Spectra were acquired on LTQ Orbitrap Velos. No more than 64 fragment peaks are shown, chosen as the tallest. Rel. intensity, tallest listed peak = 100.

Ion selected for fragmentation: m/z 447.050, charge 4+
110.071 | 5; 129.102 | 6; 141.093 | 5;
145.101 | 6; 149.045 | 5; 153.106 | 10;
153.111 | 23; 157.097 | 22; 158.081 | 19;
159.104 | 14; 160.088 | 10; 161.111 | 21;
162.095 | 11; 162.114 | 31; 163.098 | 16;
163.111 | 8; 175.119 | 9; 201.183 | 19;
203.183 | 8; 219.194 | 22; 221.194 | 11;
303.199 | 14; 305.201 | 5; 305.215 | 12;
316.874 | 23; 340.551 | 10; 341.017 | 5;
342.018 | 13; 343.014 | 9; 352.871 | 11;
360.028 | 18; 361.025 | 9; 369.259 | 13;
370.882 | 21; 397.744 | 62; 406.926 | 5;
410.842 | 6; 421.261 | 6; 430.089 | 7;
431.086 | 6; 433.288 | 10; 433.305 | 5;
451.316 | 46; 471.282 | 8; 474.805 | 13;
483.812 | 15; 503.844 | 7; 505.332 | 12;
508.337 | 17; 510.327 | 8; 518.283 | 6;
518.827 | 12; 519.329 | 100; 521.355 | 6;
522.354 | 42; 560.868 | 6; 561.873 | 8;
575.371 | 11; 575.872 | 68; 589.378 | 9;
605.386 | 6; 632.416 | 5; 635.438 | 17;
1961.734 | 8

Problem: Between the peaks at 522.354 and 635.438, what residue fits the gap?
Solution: Gap of 113.084 observed, consistent with residue mass 113.084 for leucine or isoleucine (L/I).

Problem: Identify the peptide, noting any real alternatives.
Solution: (itraq8)-QK(itraq8)TAIIAK(itraq8)
Posterior probability: 0.99

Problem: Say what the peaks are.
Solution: {"305.22": "tag ion", "433.31": "y1-H2O", "451.32": "y1", "474.81": "b3-H2O²⁺", "483.81": "b3²⁺", "505.33": "y2-NH3", "510.33": "b4-H2O²⁺", "519.33": "b4²⁺", "522.35": "y2", "575.87": "b5²⁺", "605.39": "int(K(itraq8)TA)", "632.42": "b6²⁺", "635.44": "y3"}

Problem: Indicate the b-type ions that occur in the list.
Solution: b3, b4, b5 and b6.

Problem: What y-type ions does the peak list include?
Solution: y1, y2 and y3.